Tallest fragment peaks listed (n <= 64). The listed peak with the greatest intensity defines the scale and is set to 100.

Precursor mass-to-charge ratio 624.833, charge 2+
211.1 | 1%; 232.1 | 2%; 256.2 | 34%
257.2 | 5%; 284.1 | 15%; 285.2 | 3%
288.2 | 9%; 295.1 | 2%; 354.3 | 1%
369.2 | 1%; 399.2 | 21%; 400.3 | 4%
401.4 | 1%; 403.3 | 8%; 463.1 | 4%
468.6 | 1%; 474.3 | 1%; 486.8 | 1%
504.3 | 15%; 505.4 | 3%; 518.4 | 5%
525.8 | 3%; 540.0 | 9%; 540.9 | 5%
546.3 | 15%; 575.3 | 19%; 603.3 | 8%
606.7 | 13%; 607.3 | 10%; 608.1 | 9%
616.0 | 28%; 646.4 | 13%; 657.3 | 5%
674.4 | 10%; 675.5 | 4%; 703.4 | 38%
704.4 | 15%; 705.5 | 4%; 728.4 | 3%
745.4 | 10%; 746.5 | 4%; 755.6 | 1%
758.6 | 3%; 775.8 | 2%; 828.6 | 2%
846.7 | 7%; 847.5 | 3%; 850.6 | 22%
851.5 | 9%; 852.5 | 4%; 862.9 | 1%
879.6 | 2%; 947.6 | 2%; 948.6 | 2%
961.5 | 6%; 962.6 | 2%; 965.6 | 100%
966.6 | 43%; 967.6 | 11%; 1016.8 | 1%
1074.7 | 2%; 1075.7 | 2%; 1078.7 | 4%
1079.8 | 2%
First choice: [+57.0215]-LIDFGAATDLR
Estimated probability: 0.85
Lower-ranked matches: none in contention
Modifications: carbamidomethylation on the N-terminus; Calculated mass: 1247.6510 Da; Intensity explained: 81%; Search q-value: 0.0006; Observed mass: 1247.651 Da
Interpreted peaks:
288.2	y(2) +LR
403.3	y(3) +D
504.3	y(4) +T
575.3	y(5) +A
646.4	y(6) +A
703.4	y(7) +G
850.6	y(8) +F
965.6	y(9) +D
540.0	y(10)^2 +I
284.1	b(2) +[+57.0215]-LI
399.2	b(3) +D
546.3	b(4) +F
603.3	b(5) +G
674.4	b(6) +A
745.4	b(7) +A
961.5	b(9) +TD
947.6	y(9)-H2O
657.3	b(6)-NH3
728.4	b(7)-NH3
256.2	a(2)
518.4	a(4)
616.0	precursor-H2O^2
400.3	b(3) isotope
505.4	y(4) isotope
675.5	b(6) isotope
704.4	y(7) isotope
746.5	b(7) isotope
851.5	y(8) isotope
948.6	y(9)-H2O isotope
962.6	b(9) isotope
966.6	y(9) isotope

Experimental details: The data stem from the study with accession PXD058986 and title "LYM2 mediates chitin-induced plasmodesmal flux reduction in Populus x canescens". The biological material was derived from Populus tremula x Populus alba. The study asks whether poplar LYM2 paralogs and PcLYM2-2 splice variants are made as proteins and bind chitin. Leaf protein extracts of soil-grown grey poplar were enriched on chitin magnetic beads, and the pull-downs were separated by SDS-PAGE, digested in-gel and analysed by LC-MS/MS; there is no control group. Recorded for this sample: strain: INRA 717-1B4; material: leaf; extract: chitin bead affinity pull-down, SDS-PAGE gel slice in-gel tryptic digest. Peptides were produced with trypsin as the protease. The experiment used LTQ Orbitrap Velos as its mass spectrometer. MS2 resolution: low (0.5 m/z tolerance).